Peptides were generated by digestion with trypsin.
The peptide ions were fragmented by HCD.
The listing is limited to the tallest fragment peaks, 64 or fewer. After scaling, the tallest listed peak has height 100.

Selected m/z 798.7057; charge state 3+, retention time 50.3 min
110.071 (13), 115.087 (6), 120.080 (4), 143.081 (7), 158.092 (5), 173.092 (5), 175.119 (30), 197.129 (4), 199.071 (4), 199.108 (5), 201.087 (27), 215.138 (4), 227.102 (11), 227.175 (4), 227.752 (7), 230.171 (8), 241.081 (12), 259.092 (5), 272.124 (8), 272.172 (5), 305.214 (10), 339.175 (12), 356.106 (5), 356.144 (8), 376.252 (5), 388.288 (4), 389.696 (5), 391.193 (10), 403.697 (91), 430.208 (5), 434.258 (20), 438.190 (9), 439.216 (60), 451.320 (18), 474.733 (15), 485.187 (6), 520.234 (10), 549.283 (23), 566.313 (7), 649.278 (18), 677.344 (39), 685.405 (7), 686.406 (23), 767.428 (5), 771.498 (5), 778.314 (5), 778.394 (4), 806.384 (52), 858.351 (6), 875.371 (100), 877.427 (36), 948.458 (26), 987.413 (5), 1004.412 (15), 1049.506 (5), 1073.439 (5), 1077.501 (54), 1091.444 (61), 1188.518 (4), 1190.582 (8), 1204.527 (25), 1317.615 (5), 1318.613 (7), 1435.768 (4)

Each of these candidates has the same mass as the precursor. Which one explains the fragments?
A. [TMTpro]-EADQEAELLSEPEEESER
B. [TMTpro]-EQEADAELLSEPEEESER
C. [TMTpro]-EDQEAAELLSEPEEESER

C fits best. Count the b and y ions that match: 16 for A, 16 for B and 19 for C.

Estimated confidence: 99%
Assignments:
115.087: int AA-CO
143.081: int AA
158.092: y1-NH3
173.092: int EA-CO
175.119: y1
199.108: int EP-CO
201.087: int EA
227.102: int EP
227.175: int LL
241.081: int EE-H2O
259.092: int EE
272.124: int EAA
305.214: intact tag
356.144: int EPE
391.193: y3
434.258: b1
438.190: y7++
485.187: int EPEE
520.234: y4
549.283: b2
649.278: y5
677.344: b3
778.314: y6
778.394: a4
806.384: b4
858.351: y7-NH3
875.371: y7
877.427: b5
948.458: b6
1004.412: y8
1049.506: a7
1073.439: y9-H2O
1077.501: b7
1091.444: y9
1190.582: b8
1204.527: y10
1317.615: y11
1318.613: y11 iso1